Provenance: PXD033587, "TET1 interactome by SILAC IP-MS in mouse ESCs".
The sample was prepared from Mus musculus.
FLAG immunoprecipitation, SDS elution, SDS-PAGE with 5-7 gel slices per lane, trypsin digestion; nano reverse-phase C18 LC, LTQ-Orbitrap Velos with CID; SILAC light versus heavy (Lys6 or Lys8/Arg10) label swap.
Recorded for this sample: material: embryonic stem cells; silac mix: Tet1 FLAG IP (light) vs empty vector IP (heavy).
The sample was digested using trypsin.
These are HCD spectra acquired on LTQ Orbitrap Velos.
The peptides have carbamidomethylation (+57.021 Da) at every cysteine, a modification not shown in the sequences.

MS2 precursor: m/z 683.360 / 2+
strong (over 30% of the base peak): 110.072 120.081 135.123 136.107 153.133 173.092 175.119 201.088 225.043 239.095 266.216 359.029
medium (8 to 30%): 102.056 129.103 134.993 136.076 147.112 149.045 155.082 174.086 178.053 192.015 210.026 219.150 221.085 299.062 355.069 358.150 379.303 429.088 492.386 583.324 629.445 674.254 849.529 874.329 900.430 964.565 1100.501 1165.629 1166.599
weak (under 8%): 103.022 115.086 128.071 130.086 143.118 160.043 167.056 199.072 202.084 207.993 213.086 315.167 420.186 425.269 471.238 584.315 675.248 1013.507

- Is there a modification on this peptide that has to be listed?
  Yes, it is modified: a heavy SILAC label on K12.

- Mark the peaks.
  153.133 is y1 +K(+6.02), 266.216 is y2 +L, 379.303 is y3 +I, 492.386 is y4 +I, 629.445 is y5 +H, 849.529 is y7 +GY, 425.269 is y7^2, 964.565 is y8 +D, 1165.629 is y10 +SN, 583.324 is y10^2, 201.088 is b2 +AE, 874.329 is b8, 1100.501 is b10 +II, 135.123 is y1-18, 136.107 is y1-17, 173.092 is a2, 174.086 is internal SN-28, 202.084 is internal SN, 358.150 is internal GYH, 471.238 is internal GYHI, 102.056 is Imm-E, 110.072 is Imm-H, 136.076 is Imm-Y

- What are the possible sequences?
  {"AESNDGYHIILK(+6.02)": "confident"}

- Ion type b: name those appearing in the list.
  b2, b8 and b10.

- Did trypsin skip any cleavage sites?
  There are none.

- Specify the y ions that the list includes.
  y1, y2, y3, y4, y5, y7, y8 and y10.

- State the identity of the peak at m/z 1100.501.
  The peak at m/z 1100.501 is the ion b10, which here means the first 10 residues (AESNDGYHII), charge 1+.